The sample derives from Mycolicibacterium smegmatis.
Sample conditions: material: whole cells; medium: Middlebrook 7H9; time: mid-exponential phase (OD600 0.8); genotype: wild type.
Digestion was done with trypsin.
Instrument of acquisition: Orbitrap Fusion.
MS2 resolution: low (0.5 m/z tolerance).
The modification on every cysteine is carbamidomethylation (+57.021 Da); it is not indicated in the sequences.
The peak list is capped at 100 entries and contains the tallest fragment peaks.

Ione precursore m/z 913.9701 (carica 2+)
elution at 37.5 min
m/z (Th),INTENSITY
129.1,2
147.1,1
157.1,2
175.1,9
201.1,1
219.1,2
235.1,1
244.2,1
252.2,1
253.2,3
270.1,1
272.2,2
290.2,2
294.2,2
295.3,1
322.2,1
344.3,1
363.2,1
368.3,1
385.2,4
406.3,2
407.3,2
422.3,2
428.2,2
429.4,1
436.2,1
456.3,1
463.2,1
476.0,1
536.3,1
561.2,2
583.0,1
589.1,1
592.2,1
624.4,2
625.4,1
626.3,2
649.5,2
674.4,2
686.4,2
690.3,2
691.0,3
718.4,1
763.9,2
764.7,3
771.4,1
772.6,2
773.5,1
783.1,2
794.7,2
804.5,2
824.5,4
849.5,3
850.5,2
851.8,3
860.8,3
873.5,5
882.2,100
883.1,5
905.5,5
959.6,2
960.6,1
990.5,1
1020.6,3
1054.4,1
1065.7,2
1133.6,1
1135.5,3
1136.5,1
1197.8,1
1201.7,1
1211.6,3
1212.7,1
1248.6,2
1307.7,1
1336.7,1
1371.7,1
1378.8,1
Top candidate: LRDAPLSVM[+15.9949]TTWQHR (fairly confident)
Mods: oxidation on M9; Elemental formula: C79H127N25O23S; Mass error: -0.0 ppm; Explained intensity: 9%; Bond coverage: 2 of 14; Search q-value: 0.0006; From protein: Universal stress protein family protein (MSMEG_5245, A0R2V3); Protein's organism: Mycolicibacterium smegmatis; Measured neutral mass: 1825.926 Da; Order not shown by the fragments: L1-D3, A4-H14
Matched peaks:
175.1: y1+
385.2: b3+
294.2: y2-H2O+
253.2: b2-NH3+
824.5: a8+